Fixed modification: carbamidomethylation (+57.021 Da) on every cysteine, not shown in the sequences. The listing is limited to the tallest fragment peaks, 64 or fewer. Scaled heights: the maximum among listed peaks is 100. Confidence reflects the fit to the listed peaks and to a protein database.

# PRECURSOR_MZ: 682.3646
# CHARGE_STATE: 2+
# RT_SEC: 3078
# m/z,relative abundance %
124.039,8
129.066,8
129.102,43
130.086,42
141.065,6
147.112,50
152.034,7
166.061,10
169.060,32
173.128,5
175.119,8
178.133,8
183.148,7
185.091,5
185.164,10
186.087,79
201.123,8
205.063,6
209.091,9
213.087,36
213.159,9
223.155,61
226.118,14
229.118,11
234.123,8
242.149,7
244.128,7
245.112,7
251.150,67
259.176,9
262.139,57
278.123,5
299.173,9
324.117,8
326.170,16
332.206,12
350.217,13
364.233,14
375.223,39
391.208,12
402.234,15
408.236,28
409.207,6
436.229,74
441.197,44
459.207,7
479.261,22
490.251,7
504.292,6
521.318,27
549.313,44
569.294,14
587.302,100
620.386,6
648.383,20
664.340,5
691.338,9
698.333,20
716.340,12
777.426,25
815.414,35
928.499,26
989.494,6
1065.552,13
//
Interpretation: GQIHIVEPDLDK 99%
Formula: C60H98N16O20
Calculated mass: 1362.7143 Da
Precursor mass error: +0.2 ppm
Backbone bonds with an ion: 10 of 11
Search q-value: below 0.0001
Species: Proteus mirabilis
Observed mass: 1362.715 Da
Fragment matches:
  129.102 y1-18
  130.086 y1-17
  147.112 y1
  169.060 b2-17
  185.091 internal-PD-28
  185.164 internal-IV-28
  186.087 b2
  201.123 internal-VE-28
  213.087 internal-PD
  213.159 internal-IV
  223.155 internal-IH-28
  229.118 internal-VE
  242.149 internal-QI
  244.128 y2-18
  245.112 y2-17
  251.150 internal-IH
  262.139 y2
  299.173 b3
  326.170 internal-VEP
  350.217 internal-HIV
  364.233 internal-IHI
  375.223 y3
  408.236 a4
  436.229 b4
  441.197 internal-VEPD
  479.261 internal-HIVE
  490.251 y4
  521.318 a5
  549.313 b5
  569.294 y5-18
  587.302 y5
  620.386 a6
  648.383 b6
  698.333 y6-18
  716.340 y6
  777.426 b7
  815.414 y7
  928.499 y8
  989.494 b9
  1065.552 y9

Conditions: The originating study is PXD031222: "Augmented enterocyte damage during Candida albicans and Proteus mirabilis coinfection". Species in the dataset: Candida albicans and Proteus mirabilis HI4320. Proteolysis was carried out with trypsin. Spectrometer: Q Exactive HF.